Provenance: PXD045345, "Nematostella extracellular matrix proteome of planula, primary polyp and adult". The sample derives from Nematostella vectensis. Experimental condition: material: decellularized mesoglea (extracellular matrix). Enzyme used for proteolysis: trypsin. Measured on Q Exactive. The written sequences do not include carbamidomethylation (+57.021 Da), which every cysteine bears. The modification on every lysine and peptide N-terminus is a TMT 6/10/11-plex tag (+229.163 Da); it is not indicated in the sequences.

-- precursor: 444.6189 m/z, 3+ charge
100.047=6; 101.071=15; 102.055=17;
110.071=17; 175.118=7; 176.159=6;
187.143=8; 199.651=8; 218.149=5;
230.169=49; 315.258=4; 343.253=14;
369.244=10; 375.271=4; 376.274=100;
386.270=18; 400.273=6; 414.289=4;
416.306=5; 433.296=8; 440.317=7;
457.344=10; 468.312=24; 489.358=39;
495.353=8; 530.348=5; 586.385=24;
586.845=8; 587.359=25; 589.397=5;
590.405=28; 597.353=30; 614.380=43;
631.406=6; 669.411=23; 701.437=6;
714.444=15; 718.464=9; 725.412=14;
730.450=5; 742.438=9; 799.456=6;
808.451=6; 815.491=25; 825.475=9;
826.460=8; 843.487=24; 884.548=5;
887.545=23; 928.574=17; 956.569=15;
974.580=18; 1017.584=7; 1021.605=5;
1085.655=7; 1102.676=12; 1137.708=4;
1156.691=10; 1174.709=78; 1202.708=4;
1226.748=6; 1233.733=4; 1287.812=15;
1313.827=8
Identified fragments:
376.27	y1
489.36	y2
590.41	y3
718.46	y4
386.27	b1
614.38	b3
742.44	b4
843.49	b5
956.57	b6
701.44	y4-17
468.31	b2-17
597.35	b3-17
725.41	b4-17
825.48	b5-18
826.46	b5-17
457.34	a2
586.39	a3
714.44	a4
815.49	a5
928.57	a6
101.07	imm(Q)
102.06	imm(E)
230.17	whole tag
Candidate sequences:
1) RVEQTLK (95%)
Monoisotopic mass: 1330.8338 Da | Mass error: +0.8 ppm | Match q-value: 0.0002